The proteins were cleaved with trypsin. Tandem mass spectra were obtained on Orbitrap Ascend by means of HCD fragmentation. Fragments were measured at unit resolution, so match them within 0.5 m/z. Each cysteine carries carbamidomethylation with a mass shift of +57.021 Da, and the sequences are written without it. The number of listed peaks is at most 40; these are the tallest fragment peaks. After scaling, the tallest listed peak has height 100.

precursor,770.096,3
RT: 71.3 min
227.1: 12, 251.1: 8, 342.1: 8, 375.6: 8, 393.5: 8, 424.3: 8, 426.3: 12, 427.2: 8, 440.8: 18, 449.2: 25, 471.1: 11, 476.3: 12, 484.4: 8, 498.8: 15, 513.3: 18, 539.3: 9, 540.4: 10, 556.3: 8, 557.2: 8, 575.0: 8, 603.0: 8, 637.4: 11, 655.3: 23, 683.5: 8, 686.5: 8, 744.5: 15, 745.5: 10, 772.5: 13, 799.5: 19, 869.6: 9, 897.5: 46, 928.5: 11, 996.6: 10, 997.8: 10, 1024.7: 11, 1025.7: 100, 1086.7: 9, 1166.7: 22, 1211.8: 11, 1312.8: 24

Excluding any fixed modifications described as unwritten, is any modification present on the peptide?
Yes: a heavy SILAC label on K21.

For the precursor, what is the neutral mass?
Mass (neutral) 2307.266 Da, computed as (m/z − 1.00728) × 3.

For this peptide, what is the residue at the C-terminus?
Lysine (K).

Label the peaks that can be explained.
426.3	y4
539.3	y5 +L
686.5	y6 +F
799.5	y7 +L
928.5	y8 +E
1025.7	y9 +P
513.3	y9²⁺
1211.8	y11 +SV
1312.8	y12 +T
251.1	b2 +IH
556.3	b5 +GFT
655.3	b6 +V
897.5	b8 +NQ
449.2	b8²⁺
996.6	b9 +V
498.8	b9²⁺
637.4	b6-H2O
540.4	b10-H2O²⁺

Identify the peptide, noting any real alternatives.
IHGFTVNQVTSVPELFLTAVK(+8), firm, 99%

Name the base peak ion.
m/z 1025.7, ion y9, the last 9 residues (PELFLTAVK), charge 1+.

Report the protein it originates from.
Presequence protease, mitochondrial (PITRM1, Q5JRX3), residues 46 to 66.

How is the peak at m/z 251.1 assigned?
What appears at m/z 251.1 is b2, namely the first 2 residues (IH), charge 1+.